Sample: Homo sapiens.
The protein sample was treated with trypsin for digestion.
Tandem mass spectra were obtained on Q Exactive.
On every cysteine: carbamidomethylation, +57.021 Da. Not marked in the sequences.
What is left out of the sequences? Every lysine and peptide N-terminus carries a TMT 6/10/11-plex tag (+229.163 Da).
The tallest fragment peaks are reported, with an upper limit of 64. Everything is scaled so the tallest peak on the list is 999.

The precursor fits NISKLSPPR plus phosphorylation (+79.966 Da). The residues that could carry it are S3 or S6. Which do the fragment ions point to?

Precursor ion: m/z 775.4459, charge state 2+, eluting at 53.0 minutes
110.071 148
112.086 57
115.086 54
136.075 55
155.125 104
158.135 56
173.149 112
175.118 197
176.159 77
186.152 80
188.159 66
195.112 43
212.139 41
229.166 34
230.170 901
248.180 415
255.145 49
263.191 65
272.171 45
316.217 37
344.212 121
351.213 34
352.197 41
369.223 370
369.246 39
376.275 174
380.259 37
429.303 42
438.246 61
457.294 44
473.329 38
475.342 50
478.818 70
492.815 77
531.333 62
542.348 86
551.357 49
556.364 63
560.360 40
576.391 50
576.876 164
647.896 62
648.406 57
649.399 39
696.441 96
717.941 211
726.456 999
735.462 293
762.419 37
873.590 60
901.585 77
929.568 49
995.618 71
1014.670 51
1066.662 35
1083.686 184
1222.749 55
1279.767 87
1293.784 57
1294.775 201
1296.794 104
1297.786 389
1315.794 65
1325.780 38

S6, not S3, is consistent with b4 at 901.585 and b5 at 1014.670. Position of the modification: S6. Written out: NISKLS(ph)PPR.

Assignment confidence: 0.99
Peak labels: 112.086 (immonium R-NH3), 175.118 (y1), 230.170 (whole tag), 255.145 (y2-NH3), 272.171 (y2), 316.217 (a1), 344.212 (b1), 351.213 (y3-H2O), 352.197 (y3-NH3), 369.223 (y3), 429.303 (a2), 438.246 (y4-H3PO4), 457.294 (b2), 542.348 (b6-H3PO4++), 726.456 (prec-H3PO4++), 873.590 (a4), 901.585 (b4), 995.618 (y7-H3PO4), 1014.670 (b5), 1083.686 (b6-H3PO4)